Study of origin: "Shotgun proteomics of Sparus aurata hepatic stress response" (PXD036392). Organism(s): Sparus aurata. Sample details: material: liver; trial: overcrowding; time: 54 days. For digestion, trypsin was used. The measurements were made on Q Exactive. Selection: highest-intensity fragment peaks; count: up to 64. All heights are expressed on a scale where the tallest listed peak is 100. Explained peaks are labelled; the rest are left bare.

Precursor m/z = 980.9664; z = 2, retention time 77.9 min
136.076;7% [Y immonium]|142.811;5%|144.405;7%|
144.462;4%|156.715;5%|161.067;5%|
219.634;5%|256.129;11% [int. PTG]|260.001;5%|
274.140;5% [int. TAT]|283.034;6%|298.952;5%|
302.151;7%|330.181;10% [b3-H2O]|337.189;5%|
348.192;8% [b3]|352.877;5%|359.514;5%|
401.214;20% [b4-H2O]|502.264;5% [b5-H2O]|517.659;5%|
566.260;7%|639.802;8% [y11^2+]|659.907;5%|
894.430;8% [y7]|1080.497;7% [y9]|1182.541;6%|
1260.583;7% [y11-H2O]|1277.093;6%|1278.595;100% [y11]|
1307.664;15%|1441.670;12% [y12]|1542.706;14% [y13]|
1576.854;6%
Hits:
* FVTATYPTGEEQGEYIR 0.90
PTMs: none; Elemental formula: C88H129N21O30; Precursor mass error: -1.6 ppm; Intensity explained: 65%; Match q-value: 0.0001; Source protein: Programmed cell death 6-interacting protein (pdcd6ip, A0A671U1Q6); Location: 24-40; Measured neutral mass: 1959.918 Da; Order taken from the database: F1-T3, P7-T8, G9-E10, E11-R17